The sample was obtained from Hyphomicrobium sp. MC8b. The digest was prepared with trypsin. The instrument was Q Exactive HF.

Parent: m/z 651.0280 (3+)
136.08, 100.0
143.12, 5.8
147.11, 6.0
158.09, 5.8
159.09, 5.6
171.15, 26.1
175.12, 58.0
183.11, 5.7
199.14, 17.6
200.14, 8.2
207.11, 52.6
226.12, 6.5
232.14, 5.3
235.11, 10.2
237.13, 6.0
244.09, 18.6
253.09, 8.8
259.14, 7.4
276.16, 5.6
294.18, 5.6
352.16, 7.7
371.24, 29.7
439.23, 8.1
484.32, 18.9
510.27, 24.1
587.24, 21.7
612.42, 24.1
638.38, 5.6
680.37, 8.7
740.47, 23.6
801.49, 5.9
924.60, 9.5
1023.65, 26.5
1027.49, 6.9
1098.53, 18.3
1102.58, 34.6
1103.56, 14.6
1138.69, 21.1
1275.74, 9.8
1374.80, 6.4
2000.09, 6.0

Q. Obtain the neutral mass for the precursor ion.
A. M = (m/z − 1.00728) × 3 = 1950.062 Da.

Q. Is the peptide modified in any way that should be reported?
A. No, there is none to report.

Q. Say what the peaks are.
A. 175.12 = y1, 371.24 = y3, 484.32 = y4, 612.42 = y5, 740.47 = y6, 924.60 = y8, 1023.65 = y9, 1138.69 = y10, 1275.74 = y11, 638.38 = y11^2, 1374.80 = y12, 801.49 = y14^2, 235.11 = b2, 1027.49 = b9, 1098.53 = b10, 158.09 = y1-17, 207.11 = a2, 171.15 = VV-28 internal, 199.14 = VV internal, 237.13 = VH internal, 244.09 = DQ internal, 253.09 = HD internal, 352.16 = VHD internal, 136.08 = imm Y

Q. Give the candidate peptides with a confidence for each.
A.
1. AYDQVVHDVAIQKLPVR, probability 99%